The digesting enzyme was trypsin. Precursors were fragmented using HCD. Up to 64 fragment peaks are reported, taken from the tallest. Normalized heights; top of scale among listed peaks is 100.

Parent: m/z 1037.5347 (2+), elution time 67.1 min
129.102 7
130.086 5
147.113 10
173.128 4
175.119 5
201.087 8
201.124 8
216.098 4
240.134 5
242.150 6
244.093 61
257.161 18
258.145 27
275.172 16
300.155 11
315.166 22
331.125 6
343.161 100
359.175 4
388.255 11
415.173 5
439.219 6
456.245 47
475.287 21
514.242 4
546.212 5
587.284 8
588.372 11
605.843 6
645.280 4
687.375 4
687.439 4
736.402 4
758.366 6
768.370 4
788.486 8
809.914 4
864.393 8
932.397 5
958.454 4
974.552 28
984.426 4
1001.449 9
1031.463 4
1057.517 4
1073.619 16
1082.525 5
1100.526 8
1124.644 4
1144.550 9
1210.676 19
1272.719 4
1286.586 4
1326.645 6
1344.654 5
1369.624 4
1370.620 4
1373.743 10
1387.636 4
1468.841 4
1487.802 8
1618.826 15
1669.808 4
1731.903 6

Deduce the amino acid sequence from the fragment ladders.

In neutral form, the 2+ precursor at m/z 1037.5347 has a mass of 2073.055 Da.

The y ions, taken from the C-terminus, build up from water plus a proton (19.018):
y1 147.113: +128.095 = K
y2 275.172: +128.059 = Q
y3 388.255: +113.083 = L/I
y4 475.287: +87.032 = S
y5 588.372: +113.085 = L/I
y6 687.439: +99.067 = V
y7 788.486: +101.047 = T
y ion 974.552: +186.066 = possibly W, or A + D, or E + G (order not shown)
y ion 1073.619: +99.067 = V
y ion 1210.676: +137.057 = H
y ion 1373.743: +163.067 = Y
y ion 1618.826: +245.083 = possibly M + N (order not shown)
y ion 1731.903: +113.077 = L/I
MH+ minus the last y ion: 342.16 = a gap, left open

The b series is read from the N-terminus and starts from a proton (1.007):
b2 244.093: +243.086 = possibly D + Q, or E + N, or G + W (order not shown)
b3 343.161: +99.068 = V
b4 456.245: +113.084 = L/I
b5 587.284: +131.039 = M
b7 864.393: +277.109 = possibly N + Y (order not shown)
b8 1001.449: +137.056 = H
b9 1100.526: +99.077 = V
b ion 1286.586: +186.060 = possibly W, or A + D, or E + G (order not shown)
b ion 1387.636: +101.050 = T

Given the precursor mass, the b ion at 587.284 and the y ion at 1373.743 break bonds that are 114.04 apart: N

Partial sequence: [243.086 Da]VLMNYHV[186.060 Da]TVLSLQK. I and L are not distinguished.

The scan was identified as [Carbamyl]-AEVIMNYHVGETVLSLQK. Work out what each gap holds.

243.086 Da is [Carbamyl]-AE, whose residues add up to 243.086.
186.060 Da is GE, whose residues add up to 186.064.
The peptide's calculated mass is 2073.056 Da.

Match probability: 0.99
Fragment ions: y1-18 = 129.102 | y1-17 = 130.086 | y1 = 147.113 | int. TV-28 = 173.128 | int. TV = 201.124 | a2 = 216.098 | int. LQ = 242.150 | b2 = 244.093 | y2-18 = 257.161 | y2-17 = 258.145 | y2 = 275.172 | a3 = 315.166 | b3 = 343.161 | int. IMN = 359.175 | y3 = 388.255 | int. NYH = 415.173 | b4 = 456.245 | y4 = 475.287 | int. NYHV = 514.242 | int. MNYH = 546.212 | b5 = 587.284 | y5 = 588.372 | y11^2+ = 605.843 | y12^2+ = 687.375 | y6 = 687.439 | y7 = 788.486 | y14^2+ = 809.914 | b7 = 864.393 | y9 = 974.552 | b8-17 = 984.426 | b8 = 1001.449 | y10 = 1073.619 | b9 = 1100.526 | y11 = 1210.676 | b11 = 1286.586 | b12-18 = 1369.624 | b12-18 13C = 1370.620 | y12 = 1373.743 | b12 = 1387.636 | y14 = 1618.826 | y15 = 1731.903